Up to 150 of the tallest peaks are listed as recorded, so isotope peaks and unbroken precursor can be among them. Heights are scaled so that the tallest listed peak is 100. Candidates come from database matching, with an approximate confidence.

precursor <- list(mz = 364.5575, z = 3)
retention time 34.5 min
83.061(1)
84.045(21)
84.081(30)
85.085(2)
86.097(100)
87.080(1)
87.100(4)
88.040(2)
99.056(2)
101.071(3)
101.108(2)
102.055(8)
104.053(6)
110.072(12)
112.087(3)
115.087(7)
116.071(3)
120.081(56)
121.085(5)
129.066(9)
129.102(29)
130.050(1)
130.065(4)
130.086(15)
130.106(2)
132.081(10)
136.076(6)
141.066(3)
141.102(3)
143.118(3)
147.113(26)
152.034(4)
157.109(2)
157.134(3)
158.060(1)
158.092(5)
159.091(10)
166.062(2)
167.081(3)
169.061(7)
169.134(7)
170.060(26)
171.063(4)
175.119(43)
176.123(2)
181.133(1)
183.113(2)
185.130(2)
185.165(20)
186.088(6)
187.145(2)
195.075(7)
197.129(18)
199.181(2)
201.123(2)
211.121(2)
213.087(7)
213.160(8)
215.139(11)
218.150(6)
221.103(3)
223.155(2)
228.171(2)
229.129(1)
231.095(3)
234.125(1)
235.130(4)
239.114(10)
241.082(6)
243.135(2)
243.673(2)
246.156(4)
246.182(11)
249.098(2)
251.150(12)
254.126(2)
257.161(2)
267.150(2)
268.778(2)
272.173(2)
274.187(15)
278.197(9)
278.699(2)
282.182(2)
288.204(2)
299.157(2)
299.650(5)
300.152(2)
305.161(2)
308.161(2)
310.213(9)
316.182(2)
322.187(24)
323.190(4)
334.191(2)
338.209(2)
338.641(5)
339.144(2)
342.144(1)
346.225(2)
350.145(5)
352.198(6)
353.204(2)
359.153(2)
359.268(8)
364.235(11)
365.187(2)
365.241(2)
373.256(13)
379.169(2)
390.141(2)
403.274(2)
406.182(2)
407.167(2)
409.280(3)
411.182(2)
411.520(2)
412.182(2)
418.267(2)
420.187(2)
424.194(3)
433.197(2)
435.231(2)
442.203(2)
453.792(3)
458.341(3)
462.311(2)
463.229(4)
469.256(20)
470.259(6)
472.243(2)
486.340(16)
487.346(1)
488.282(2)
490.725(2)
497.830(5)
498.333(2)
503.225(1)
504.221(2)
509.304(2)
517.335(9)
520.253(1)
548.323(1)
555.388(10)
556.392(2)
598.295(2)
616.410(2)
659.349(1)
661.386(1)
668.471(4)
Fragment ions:
y1	147.11
y2	246.18
y3	359.27
y4	458.34
y5	555.39
y5 2+	278.20
y6	668.47
y7 2+	403.27
y8 2+	453.79
b2	186.09
b4	424.19
y1-H2O	129.10
y1-NH3	130.09
y2-H2O	228.17
y9-NH3 2+	509.30
b2-NH3	169.06
b4-H2O	406.18
b4-NH3	407.17
b5-NH3	520.25
a2	158.09
LPV internal	310.21
THL internal	352.20
PVIV internal	409.28
imm. Q-NH3	84.05
imm. K-NH3	84.08
imm. L/I	86.10
imm. Q	101.07
imm. K	101.11
imm. H	110.07
imm. K-NH3 isotope	85.09
imm. L/I isotope	87.10
y5 2+ isotope	278.70
THL internal isotope	353.20
y5 isotope	556.39
Ranking:
- GQTHLPVIVK | 0.99
PTMs: none | Elemental formula: C50H86N14O13

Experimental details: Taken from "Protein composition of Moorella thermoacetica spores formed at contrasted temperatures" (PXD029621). Origin (species): Moorella thermoacetica ATCC 39073. Digest: trypsin. Note that the data were acquired on Exactive Plus with HCD fragmentation.